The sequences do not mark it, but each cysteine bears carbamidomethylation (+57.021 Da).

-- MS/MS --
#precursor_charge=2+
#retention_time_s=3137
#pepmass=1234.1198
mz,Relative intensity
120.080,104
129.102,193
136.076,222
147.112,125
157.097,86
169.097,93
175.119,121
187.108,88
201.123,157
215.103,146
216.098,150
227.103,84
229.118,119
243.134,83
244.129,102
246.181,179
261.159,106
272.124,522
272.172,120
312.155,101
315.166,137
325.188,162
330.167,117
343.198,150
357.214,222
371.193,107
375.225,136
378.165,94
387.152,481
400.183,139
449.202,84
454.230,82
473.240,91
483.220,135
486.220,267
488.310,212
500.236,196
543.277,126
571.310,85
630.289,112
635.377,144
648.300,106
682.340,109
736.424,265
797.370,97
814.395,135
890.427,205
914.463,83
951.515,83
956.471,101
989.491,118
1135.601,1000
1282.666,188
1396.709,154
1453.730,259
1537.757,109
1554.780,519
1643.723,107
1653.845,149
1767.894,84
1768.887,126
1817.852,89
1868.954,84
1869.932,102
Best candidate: VDGVDITNVTGNFPSSQTFLEVK
Posterior probability: 99%
Modifications: none; Calculated monoisotopic mass: 2466.2278 Da; Mass error: -1.1 ppm; Explained intensity: 75%; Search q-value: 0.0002; Neutral mass: 2466.225 Da; Order not fixed by the main ion series: V1-D2, P14-S15, S16-Q17
Annotation:
* 147.11 = y1
* 246.18 = y2
* 375.23 = y3
* 488.31 = y4
* 635.38 = y5
* 736.42 = y6
* 951.52 = y8
* 1135.60 = y10
* 1282.67 = y11
* 1396.71 = y12
* 1453.73 = y13
* 1554.78 = y14
* 1653.85 = y15
* 1767.89 = y16
* 1868.95 = y17
* 215.10 = b2
* 272.12 = b3
* 371.19 = b4
* 486.22 = b5
* 814.40 = b8
* 129.10 = y1-H2O
* 357.21 = y3-H2O
* 1537.76 = y14-NH3
* 682.34 = b7-H2O
* 797.37 = b8-NH3
* 187.11 = a2
* 244.13 = a3
* 343.20 = a4
* 157.10 = internal-GV
* 201.12 = internal-VT
* 216.10 = internal-TN
* 229.12 = internal-DI
* 243.13 = internal-LE
* 261.16 = internal-FL
* 312.16 = internal-DIT-H2O
* 315.17 = internal-TNV
* 330.17 = internal-DIT
* 387.15 = internal-DGVD
* 400.18 = internal-PSSQ
* 648.30 = internal-PSSQTF
* 120.08 = imm F
* 1768.89 = y16 13C

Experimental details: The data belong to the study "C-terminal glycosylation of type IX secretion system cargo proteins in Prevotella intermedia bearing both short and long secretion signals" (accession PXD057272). The sample was taken from Prevotella intermedia ATCC 25611 = DSM 20706. Recorded for this sample: strain: ATCC 25611; medium: brain-heart infusion and tryptic soy broth with hemin, vitamin K and cysteine; time: 24 h growth. The protease here was trypsin. Mass spectrometer used: Orbitrap Fusion Lumos.